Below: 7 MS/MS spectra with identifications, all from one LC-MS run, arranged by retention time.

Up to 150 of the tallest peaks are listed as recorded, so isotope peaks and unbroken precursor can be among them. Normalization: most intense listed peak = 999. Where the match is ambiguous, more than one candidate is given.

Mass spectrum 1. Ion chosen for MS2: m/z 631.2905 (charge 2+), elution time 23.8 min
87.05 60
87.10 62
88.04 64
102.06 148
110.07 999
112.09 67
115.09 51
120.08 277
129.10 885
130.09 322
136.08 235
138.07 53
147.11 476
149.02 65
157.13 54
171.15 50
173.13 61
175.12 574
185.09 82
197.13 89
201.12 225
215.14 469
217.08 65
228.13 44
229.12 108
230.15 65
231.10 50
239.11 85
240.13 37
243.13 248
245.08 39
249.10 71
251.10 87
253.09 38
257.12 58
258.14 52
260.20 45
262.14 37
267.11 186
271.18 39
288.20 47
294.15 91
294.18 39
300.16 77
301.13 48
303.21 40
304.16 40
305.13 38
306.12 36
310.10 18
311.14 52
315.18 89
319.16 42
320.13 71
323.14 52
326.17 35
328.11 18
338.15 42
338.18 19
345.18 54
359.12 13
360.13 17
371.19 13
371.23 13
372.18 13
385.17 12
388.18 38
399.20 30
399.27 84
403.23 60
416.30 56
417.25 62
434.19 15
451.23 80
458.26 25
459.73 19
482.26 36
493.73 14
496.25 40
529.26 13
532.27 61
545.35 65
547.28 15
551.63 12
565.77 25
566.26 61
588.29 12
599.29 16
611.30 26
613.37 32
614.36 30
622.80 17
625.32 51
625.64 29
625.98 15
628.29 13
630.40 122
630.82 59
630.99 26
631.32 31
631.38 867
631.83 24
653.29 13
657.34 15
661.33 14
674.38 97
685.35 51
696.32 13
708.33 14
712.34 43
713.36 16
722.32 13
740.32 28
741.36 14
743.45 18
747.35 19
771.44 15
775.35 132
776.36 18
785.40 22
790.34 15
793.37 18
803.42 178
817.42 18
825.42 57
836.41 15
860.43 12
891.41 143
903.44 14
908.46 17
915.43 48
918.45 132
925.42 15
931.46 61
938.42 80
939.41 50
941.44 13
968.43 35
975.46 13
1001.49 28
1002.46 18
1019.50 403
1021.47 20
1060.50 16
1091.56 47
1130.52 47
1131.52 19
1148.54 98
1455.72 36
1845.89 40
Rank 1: HEAIDSSLDM(+15.99)K
Reliability: 99%
Could also be: n/a
Precursor error: +0.7 ppm | Cleavages seen: 8 of 10 | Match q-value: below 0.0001 | Order not fixed by the main ion series: H1-E2, L8-D9
Assigned peaks: H immonium (110.07); y1-18 (129.10); y1 (147.11); y1-17 (130.09); b2 (267.11); E immonium (102.06); y2 (294.15); a2 (239.11); b4 (451.23); internal AID (300.16); b2-18 (249.10); b3-18 (320.13); y2-64 (230.15); D immonium (88.04); b5 (566.26); y3-64 (345.18); b3 (338.15); b9 (968.43); b7 (740.32); y4-64 (458.26); y7-64 (747.35); precursor-64^2 (599.29); y6 (696.32); b6 (653.29)
Probably mixed in: IETDEEELRK, charge 2, m/z 631.32; its peaks: b2 (243.13); y2 (303.21); y3 (416.30); y5 (674.38); y6 (803.42); y7 (918.45); y8 (1019.50); y9 (1148.54)

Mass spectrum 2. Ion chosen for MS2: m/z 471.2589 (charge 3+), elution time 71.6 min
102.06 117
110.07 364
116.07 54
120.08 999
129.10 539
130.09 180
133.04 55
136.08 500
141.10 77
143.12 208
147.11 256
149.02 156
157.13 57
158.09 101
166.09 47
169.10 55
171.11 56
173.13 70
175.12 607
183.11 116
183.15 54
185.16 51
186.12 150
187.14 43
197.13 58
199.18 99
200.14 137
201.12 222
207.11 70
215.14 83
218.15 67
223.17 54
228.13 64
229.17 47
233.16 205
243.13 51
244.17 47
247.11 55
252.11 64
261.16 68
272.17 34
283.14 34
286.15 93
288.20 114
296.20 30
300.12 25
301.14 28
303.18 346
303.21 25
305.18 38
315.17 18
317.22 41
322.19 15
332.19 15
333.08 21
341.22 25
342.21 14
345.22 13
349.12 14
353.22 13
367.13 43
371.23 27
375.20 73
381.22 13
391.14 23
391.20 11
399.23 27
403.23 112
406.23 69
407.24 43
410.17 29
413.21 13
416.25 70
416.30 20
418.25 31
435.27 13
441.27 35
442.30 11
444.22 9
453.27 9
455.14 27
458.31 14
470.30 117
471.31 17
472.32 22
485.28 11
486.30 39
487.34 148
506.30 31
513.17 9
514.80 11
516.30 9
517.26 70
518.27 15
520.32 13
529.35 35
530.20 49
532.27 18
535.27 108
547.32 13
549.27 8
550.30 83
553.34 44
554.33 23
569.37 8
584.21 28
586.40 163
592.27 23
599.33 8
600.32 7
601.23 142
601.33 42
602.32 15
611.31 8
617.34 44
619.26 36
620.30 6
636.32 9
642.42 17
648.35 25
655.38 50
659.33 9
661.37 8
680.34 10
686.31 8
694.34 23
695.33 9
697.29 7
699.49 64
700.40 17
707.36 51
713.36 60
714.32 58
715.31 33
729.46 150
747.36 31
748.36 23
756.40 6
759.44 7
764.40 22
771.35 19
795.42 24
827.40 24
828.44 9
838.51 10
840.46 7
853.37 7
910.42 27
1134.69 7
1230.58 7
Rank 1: KLEVM(+15.99)FIETSAK
Reliability: 90%
Could also be: n/a
Precursor error: +8.5 ppm | Cleavages seen: 8 of 11 | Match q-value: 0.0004 | Order not fixed by the main ion series: K1-E3, V4-M5
Assigned peaks: F immonium (120.08); y1-18 (129.10); y1 (147.11); y2-17 (201.12); y1-17 (130.09); y2-18 (200.14); E immonium (102.06); y5 (535.27); y5-18 (517.26); y4 (406.23); y2 (218.15); b5-64 (553.34); b5 (617.34); y3 (305.18); b3 (371.23); y6 (648.35); y7 (795.42); b6 (764.40); b3-18 (353.22); b4-17 (453.27); b5-18 (599.33)
Probably mixed in: NHDYAIIVALKR, charge 3, m/z 471.60; its peaks: y1 (175.12); b2 (252.11); b3 (367.13); y3 (416.30); y4 (487.34); b4 (530.20); y5 (586.40); b5 (601.23); y6 (699.49); b6 (714.32)

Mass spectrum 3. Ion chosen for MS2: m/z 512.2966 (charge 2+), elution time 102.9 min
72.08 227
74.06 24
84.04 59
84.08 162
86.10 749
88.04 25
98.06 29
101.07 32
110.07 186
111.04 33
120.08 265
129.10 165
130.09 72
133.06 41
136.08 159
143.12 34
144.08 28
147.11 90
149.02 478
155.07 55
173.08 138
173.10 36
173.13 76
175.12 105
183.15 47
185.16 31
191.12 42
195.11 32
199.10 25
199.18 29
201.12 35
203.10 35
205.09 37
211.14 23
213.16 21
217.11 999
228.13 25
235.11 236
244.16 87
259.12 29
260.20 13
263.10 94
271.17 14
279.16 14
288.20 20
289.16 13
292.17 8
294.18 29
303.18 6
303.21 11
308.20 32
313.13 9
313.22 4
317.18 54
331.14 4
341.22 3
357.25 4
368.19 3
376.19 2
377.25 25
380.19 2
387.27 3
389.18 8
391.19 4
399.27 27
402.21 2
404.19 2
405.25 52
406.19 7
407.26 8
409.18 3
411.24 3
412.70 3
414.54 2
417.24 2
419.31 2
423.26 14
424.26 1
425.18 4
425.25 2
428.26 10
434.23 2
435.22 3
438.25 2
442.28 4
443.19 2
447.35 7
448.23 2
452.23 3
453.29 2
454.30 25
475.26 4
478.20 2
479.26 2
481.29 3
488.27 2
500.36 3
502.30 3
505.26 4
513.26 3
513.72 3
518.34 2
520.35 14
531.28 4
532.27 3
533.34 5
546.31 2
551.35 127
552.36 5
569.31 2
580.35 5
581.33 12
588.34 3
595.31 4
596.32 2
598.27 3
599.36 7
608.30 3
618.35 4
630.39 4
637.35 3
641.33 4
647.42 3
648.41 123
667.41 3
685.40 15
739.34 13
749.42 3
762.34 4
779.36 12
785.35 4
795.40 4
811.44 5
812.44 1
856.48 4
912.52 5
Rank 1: DFIPPPLPK
Reliability: 99%
Could also be: n/a
Precursor error: -1.4 ppm | Cleavages seen: 7 of 8 | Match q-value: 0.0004 | Order not fixed by the main ion series: D1-F2
Assigned peaks: L/I immonium (86.10); F immonium (120.08); a2 (235.11); y1-18 (129.10); K-17 immonium (84.08); y5 (551.35); y6 (648.41); b2 (263.10); y1 (147.11); y2 (244.16); y1-17 (130.09); internal IPPP (405.25); internal IPP (308.20); y4 (454.30); a1 (88.04); internal PPP (292.17); y5 13C (552.36); y3 (357.25); b3 (376.19)

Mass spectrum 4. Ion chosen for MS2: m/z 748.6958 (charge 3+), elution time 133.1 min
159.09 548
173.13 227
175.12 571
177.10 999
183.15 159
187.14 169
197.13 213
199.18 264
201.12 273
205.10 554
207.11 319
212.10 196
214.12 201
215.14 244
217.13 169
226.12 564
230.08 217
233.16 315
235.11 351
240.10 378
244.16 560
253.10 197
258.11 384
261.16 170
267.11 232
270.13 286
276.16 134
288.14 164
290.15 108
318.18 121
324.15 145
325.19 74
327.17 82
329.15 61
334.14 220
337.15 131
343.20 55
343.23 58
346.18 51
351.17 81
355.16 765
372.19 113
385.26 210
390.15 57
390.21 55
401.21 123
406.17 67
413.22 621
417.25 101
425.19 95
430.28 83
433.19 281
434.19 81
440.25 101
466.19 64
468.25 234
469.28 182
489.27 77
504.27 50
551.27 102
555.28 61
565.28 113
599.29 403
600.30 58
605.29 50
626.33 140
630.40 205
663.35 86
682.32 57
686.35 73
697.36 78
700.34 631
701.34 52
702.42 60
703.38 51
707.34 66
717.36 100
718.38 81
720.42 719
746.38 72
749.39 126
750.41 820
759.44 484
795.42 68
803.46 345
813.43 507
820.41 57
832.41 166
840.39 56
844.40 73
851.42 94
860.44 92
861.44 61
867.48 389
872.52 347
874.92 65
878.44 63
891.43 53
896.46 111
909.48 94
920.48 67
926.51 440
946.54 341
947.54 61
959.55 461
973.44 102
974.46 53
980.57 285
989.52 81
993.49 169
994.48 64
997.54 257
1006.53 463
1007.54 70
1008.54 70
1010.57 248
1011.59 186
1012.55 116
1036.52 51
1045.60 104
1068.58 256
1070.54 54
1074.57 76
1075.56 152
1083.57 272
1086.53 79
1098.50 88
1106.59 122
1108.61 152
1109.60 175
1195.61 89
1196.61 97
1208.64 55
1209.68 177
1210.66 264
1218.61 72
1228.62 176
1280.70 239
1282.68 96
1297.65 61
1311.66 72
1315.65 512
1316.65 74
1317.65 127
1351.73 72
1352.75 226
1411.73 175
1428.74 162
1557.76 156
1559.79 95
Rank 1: GFEQPQEISC(+57.02)AALLTWHEK
Reliability: 99%
Could also be: n/a
Precursor error: -1.1 ppm | Cleavages seen: 14 of 18 | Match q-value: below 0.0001 | Organism: Schistosoma mansoni | Order not fixed by the main ion series: G1-F2, Q4-Q6, E18-K19
Assigned peaks: a2 (177.10); internal EQP (355.16); y5 (700.34); y3 (413.22); b2 (205.10); W immonium (159.09); y11 (1315.65); y6 (813.43); y7 (926.51); y4 (599.29); y3^2 (207.11); y8 (997.54); y9 (1068.58); internal PQEI (468.25); b3 (334.14); y10 (1228.62); y12 (1428.74); y13 (1557.76); y2 (276.16); internal EQP-18 (337.15); internal TWH (425.19); y7-17 (909.48); y11 13C (1316.65); y6-18 (795.42); internal PQEIS (555.28); y11-18 (1297.65); y4 13C (600.30); internal SC(+57.02)AA (390.15); y5-18 (682.32); y5 13C (701.34)

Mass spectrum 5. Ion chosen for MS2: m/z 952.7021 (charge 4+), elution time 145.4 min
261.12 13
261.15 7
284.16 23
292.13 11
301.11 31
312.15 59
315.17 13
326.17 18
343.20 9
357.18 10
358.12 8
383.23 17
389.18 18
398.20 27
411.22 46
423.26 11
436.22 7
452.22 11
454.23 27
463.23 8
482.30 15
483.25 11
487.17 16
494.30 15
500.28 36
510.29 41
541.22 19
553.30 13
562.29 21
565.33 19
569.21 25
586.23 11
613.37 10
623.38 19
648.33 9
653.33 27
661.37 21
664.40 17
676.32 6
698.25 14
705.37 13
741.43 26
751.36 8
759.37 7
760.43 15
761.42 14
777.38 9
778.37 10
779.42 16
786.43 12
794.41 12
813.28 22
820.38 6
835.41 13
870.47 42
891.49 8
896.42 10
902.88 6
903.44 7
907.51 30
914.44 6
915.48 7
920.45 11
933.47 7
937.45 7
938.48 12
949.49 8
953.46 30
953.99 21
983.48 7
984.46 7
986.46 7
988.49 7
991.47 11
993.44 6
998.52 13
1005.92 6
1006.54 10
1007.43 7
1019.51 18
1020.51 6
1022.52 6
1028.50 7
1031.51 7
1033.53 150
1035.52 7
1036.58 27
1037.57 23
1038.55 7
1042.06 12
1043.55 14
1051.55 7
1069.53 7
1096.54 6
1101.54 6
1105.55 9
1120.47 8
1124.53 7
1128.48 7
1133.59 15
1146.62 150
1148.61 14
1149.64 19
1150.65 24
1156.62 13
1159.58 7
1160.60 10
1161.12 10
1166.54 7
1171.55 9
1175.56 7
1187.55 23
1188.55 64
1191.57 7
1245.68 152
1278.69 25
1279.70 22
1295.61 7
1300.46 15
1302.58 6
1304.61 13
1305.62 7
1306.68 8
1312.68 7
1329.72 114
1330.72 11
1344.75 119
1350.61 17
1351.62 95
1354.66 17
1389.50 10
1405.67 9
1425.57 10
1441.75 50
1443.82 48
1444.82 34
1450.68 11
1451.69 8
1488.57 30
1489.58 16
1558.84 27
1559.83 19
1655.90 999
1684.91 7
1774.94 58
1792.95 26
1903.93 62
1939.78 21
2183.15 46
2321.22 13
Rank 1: NADMHEDM(+15.99)QETAVHTAAAALDKYEIEKDVAAYIK
Reliability: 99%
Could also be: n/a
Precursor error: +0.7 ppm | Cleavages seen: 21 of 33 | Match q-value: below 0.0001 | Organism: Schistosoma mansoni | Order not fixed by the main ion series: N1-D3, M4-H5, M8-T11, T15-A18, D21-K22, Y32-K34
Assigned peaks: y23^2 (1245.68); y12 (1441.75); y20 (2183.15); b3 (301.11); b13 (1488.57); y8 (907.51); y9 (1036.58); b5 (569.21); y11 (1278.69); b7 (813.28); y14^3 (562.29); b18 (1939.78); a5 (541.22); y10 (1149.64); y5 (565.33); y6 (664.40); y7 (779.42); b11-18 (1300.46); y4 (494.30); b6 (698.25); y7-18 (761.42); y3 (423.26); b12 (1389.50); y21^2 (1160.60); b19^2 (1005.92)

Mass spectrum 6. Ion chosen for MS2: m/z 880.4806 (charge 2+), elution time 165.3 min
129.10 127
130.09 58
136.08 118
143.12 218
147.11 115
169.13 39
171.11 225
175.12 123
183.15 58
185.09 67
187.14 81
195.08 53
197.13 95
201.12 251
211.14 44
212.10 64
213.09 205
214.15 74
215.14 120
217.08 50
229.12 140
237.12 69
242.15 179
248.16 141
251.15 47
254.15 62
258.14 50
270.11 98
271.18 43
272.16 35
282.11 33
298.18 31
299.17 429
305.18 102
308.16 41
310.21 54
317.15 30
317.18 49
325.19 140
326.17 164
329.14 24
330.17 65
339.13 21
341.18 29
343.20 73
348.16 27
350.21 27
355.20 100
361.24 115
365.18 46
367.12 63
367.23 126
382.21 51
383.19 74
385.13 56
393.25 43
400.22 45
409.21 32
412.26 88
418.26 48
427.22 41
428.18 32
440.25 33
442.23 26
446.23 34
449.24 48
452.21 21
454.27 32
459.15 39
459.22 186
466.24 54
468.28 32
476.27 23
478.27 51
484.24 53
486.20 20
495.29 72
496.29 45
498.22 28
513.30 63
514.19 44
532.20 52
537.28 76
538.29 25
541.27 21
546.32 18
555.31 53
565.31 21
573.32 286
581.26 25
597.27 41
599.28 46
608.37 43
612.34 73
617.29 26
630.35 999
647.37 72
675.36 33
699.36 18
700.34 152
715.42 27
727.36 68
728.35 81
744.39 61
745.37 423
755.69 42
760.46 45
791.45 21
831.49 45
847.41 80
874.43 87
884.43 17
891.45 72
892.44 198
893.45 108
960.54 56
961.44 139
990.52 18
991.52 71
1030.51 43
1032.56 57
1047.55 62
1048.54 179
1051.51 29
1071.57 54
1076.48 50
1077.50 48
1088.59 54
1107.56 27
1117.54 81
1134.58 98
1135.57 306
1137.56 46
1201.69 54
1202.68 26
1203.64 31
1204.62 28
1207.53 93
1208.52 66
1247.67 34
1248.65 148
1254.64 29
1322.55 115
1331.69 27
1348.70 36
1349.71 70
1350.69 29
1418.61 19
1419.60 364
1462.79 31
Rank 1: GLQLTLSGVFNGPDLTK
Reliability: 99%
Could also be: n/a
Precursor error: -2.8 ppm | Cleavages seen: 15 of 16 | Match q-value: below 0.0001 | Organism: Schistosoma mansoni | Order not fixed by the main ion series: G1-L2
Assigned peaks: y6 (630.35); b3 (299.17); y5 (573.32); b2 (171.11); a2 (143.12); internal PDL (326.17); y2 (248.16); internal QLT-18 (325.19); y1-18 (129.10); y1 (147.11); y3 (361.24); internal GPD (270.11); y11 (1134.58); b4 (412.26); y8-17 (874.43); internal GPDL (383.19); y6-18 (612.34); internal QLT (343.20); y8 (891.45); b5-18 (495.29); y7-17 (727.36); internal DLT (330.17); b5 (513.30); y10 (1047.55); y7 (744.39); y1-17 (130.09); y5-18 (555.31); internal LSG (258.14); y10-17 (1030.51); b6-18 (608.37); a3 (271.18); internal PDLT (427.22); y13 (1348.70); y8^2 (446.23); y12 (1247.67); y13-17 (1331.69); y4 (476.27); y9 (990.52)

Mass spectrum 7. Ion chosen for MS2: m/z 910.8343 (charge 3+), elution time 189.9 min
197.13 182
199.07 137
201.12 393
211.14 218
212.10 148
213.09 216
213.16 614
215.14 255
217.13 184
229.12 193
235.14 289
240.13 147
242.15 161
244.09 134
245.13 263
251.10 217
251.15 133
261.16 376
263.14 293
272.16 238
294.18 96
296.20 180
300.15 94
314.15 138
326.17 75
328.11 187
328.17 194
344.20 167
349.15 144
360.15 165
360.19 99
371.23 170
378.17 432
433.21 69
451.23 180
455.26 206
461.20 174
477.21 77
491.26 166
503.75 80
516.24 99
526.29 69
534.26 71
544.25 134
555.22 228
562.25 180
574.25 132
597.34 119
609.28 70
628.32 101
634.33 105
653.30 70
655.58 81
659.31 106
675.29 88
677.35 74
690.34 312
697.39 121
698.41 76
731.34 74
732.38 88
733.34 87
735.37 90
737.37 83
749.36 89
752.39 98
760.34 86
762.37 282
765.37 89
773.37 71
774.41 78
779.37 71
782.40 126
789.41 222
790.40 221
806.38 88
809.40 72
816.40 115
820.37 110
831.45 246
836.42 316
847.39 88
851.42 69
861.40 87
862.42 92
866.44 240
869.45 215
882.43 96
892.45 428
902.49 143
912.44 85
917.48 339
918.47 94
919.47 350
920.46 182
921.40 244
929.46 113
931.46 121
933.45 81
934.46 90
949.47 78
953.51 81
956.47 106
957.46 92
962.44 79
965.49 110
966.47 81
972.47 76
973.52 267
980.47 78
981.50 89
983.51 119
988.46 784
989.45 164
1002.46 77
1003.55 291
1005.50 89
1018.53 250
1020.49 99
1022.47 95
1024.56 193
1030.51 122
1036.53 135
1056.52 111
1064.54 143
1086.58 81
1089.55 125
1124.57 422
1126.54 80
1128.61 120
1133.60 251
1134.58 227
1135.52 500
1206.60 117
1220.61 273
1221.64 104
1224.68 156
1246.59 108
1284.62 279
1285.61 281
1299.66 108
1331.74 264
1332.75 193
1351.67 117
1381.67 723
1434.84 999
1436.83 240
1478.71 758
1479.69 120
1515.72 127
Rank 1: VLMLTVYNAQYPITVDVIHQITAK
Reliability: 90%
Could also be: n/a
Precursor error: -0.6 ppm | Cleavages seen: 7 of 23 | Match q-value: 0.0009 | Organism: Schistosoma mansoni | Order not fixed by the main ion series: V1-L2, L4-Q10, P12-I13, T14-V15, D16-I18, H19-K24
Assigned peaks: y13 (1434.84); b2 (213.16); y2-17 (201.12); b8-17 (917.48); b10 (1133.60); y5-17^2 (272.16); y9 (1024.56); b3 (344.20); y11 (1224.68); y6 (697.39); y20-18^2 (1128.61)

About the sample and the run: Sample species: Schistosoma mansoni. The study maps the proteins of the esophagus and gut of adult Schistosoma mansoni to find vaccine candidates targeted by protective immunity. Dissected esophageal fragments and male heads were compared by shotgun proteomics with the posterior third of the male body, used as a reference proteome for relative quantification. Conditions of this sample: material: male head; time: adult, 45 days after mouse infection; sex: male. Proteolytic enzyme: trypsin.